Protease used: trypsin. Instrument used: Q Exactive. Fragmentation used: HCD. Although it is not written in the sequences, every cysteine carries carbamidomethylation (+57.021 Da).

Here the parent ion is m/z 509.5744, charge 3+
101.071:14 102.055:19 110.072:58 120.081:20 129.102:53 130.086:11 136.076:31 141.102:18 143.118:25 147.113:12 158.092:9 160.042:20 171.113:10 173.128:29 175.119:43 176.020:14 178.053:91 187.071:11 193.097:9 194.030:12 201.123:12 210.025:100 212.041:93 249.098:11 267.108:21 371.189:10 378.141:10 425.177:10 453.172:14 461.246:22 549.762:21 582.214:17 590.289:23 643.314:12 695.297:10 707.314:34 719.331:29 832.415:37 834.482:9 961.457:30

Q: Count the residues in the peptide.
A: Peptide length = 13 residues.

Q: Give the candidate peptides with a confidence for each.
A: IGEEHELEESQAR
Confidence: near certain, 99%

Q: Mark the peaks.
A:
101.071,Q immonium
102.055,E immonium
110.072,H immonium
143.118,a2
158.092,y1-NH3
171.113,b2
175.119,y1
453.172,internal-GEEH
461.246,y4
549.762,y9++
590.289,y5
695.297,b6
707.314,y12++
719.331,y6
832.415,y7
961.457,y8

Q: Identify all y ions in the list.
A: y1, y4, y5, y6, y7, y8, y9 and y12.

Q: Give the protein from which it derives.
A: Outer dynein arm-docking complex subunit 4 (BOX15_Mlig006729g1, A0A267FH50), residues 353 to 365 (not unique: other genes encoding it, 4).